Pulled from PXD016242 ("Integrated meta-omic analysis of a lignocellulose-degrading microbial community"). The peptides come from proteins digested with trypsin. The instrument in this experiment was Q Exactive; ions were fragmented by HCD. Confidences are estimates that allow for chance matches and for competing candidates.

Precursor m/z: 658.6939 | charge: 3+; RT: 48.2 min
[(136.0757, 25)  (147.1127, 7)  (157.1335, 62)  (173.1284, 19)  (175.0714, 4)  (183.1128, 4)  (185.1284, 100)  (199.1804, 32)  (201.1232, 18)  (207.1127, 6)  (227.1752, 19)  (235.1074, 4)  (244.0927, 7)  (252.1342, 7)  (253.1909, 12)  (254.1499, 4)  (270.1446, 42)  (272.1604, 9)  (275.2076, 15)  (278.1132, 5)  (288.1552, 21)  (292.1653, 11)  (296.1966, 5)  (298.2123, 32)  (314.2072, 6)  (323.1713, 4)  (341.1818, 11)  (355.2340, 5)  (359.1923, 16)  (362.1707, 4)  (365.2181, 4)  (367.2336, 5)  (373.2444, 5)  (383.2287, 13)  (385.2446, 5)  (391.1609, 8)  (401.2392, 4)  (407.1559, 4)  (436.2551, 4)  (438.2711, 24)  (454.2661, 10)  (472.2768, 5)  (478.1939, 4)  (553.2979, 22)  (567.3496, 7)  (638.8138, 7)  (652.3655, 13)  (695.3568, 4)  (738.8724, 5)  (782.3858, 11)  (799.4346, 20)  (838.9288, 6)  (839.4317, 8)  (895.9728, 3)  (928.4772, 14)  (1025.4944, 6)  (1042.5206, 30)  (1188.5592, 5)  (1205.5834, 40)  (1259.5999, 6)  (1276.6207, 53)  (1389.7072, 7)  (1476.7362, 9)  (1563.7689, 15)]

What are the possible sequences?
IAILSSIAYNEFVDYKK
Match probability: 0.99

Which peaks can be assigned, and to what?
136.0757,imm. Y
147.1127,y1
157.1335,a2
173.1284,int LS-CO
175.0714,int SS
183.1128,int LS-H2O
185.1284,b2
199.1804,int IL-CO
201.1232,int LS
207.1127,int AY-CO
227.1752,int IL
235.1074,int AY
244.0927,int NE
254.1499,int SIA-H2O
270.1446,int LSS-H2O
272.1604,int SIA
275.2076,y2
278.1132,int YN
288.1552,int LSS
292.1653,int YK
296.1966,int ILS-H2O
298.2123,b3
314.2072,int ILS
359.1923,int SSIA
362.1707,int FVD
385.2446,int AILS
391.1609,int NEF
401.2392,int ILSS
407.1559,int YNE
438.2711,y3
478.1939,int AYNE
553.2979,y4
567.3496,b6-H2O
638.8138,y10++
652.3655,y5
695.3568,y11++
738.8724,y12++
782.3858,y13++
799.4346,y6
838.9288,y14++
839.4317,y14++ isotope
928.4772,y7
1025.4944,y8-NH3
1042.5206,y8
1188.5592,y9-NH3
1205.5834,y9
1259.5999,y10-NH3
1276.6207,y10
1389.7072,y11
1476.7362,y12
1563.7689,y13

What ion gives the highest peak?
The identity of the m/z 185.1284 peak is b2: the first 2 residues (IA), charge 1+.

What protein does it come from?
Homoserine dehydrogenase (Cthe_1376, A3DF79, Acetivibrio thermocellus), residues 201 to 217.

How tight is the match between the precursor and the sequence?
A theoretical m/z of 658.6909 puts the error at +4.5 ppm.

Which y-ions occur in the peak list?
y1, y2, y3, y4, y5, y6, y7, y8, y9, y10, y11, y12, y13 and y14.